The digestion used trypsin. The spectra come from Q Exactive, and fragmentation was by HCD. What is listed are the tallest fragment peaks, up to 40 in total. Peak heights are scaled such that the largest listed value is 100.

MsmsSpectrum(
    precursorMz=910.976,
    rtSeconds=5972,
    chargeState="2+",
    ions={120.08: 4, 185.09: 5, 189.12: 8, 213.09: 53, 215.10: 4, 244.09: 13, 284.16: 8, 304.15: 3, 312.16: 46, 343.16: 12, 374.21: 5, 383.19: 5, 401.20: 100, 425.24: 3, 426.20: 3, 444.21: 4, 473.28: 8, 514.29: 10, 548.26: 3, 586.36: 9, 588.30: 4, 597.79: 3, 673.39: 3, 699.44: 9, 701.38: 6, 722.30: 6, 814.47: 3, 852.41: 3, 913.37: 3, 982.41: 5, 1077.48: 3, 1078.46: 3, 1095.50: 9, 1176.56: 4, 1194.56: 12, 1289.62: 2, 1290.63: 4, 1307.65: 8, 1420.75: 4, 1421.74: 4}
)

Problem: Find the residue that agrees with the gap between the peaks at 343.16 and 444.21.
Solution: The difference is 101.05, which corresponds to threonine (T), residue mass 101.05.

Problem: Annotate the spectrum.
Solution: 189.12: y2, 304.15: y3, 401.20: y4, 514.29: y5, 244.09: b2, 343.16: b3, 444.21: b4, 722.30: b6, 982.41: b8, 1095.50: b9, 1194.56: b10, 1307.65: b11, 1420.75: b12, 383.19: y4-H2O, 426.20: b4-H2O, 1077.48: b9-H2O, 1078.46: b9-NH3, 1176.56: b10-H2O, 1290.63: b11-NH3, 185.09: int. DP-CO, 213.09: int. DP, 215.10: int. DV, 312.16: int. PDV, 374.21: int. PYL, 425.24: int. IPDV, 473.28: int. PYLV, 586.36: int. PYLVL, 699.44: int. PYLVLI, 1421.74: b12 iso1

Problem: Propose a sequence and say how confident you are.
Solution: NEVTYDPYLVLIPDVA
Confidence: 99%

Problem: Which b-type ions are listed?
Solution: b2, b3, b4, b6, b8, b9, b10, b11 and b12.